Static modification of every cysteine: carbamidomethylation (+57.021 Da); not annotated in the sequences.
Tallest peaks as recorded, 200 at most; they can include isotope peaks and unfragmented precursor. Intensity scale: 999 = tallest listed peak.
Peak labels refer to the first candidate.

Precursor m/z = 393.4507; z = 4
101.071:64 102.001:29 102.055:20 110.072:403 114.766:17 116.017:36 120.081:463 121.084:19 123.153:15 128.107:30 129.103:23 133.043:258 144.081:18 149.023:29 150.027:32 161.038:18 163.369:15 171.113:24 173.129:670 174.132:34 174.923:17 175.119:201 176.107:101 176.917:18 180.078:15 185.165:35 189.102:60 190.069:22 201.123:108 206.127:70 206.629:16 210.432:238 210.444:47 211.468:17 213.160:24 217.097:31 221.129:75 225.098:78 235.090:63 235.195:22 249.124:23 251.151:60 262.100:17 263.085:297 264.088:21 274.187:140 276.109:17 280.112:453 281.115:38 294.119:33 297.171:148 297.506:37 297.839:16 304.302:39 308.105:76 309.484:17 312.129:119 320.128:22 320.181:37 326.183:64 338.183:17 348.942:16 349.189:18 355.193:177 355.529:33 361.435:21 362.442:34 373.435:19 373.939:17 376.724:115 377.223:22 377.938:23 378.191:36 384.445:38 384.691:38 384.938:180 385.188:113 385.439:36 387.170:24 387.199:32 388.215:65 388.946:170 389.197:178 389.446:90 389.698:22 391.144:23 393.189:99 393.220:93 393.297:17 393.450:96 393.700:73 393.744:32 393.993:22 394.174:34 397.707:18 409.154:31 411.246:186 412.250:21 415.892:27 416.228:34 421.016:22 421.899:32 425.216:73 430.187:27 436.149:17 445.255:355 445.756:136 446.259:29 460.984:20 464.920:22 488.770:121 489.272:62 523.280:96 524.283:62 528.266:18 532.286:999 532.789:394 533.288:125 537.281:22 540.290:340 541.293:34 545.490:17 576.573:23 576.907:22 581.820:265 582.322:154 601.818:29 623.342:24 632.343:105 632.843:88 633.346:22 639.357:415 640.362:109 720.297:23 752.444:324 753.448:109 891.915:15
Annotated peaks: y1 +R 175.119; y2 +V 274.187; y3 +H 411.246; y3++ 206.127; y4 +E 540.290; y5 +V 639.357; y5++ 320.181; y6 +L 752.444; y6++ 376.724; y7++ +H 445.255; y7+++ 297.171; y8++ +S 488.770; y8+++ 326.183; y9++ +S 532.286; y9+++ 355.193; y10++ +V 581.820; y10+++ 388.215; y11++ +T 632.343; y11+++ 421.899; b2 +CF 308.105; b3 +T 409.154; y9-H2O++ 523.280; y11-H2O++ 623.342; b3-H2O 391.144; a1 133.043; a2 280.112; prec-H2O++++ 388.946; prec-NH3++++ 389.197; prec++++ 393.450; int. TV-CO 173.129; int. LV-CO 185.165; int. TV 201.123; int. LV 213.160; int. FT-CO 221.129; int. SH 225.098; int. FT 249.124; int. HL 251.151; int. SSH-H2O 294.119; int. SSH 312.129; int. SHL 338.183; int. SSHL 425.216; E immonium 102.055; H immonium 110.072; F immonium 120.081; F immonium 13C 121.084; int. TV-CO 13C 174.132; y3++ 13C 206.629; a2 13C 281.115; y7+++ 13C 297.506; y7+++ 13C2 297.839; y9+++ 13C 355.529; y6++ 13C 377.223; prec-NH3++++ 13C 389.446; prec-NH3++++ 13C2 389.698; prec++++ 13C 393.700; y3 13C 412.250; y7++ 13C 445.756; y7++ 13C2 446.259; y8++ 13C 489.272; y9++ 13C 532.789; y9++ 13C2 533.288; y4 13C 541.293; y10++ 13C 582.322; y11++ 13C 632.843; y11++ 13C2 633.346; y5 13C 640.362; y6 13C 753.448
Sequences that fit:
1. CFTVSSHLVEHVR (prob. 0.99)
Mods: only the fixed ones | From protein: Zinc finger protein 121 (ZNF121, P58317) | Location: 180-192 | Measured neutral mass: 1569.774 Da

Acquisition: Organism: Homo sapiens. Recorded for this sample: strain: U2OS; material: cells; method: Q Exactive HF; fraction: F5. Cleaved with trypsin. Fragmentation technique: HCD.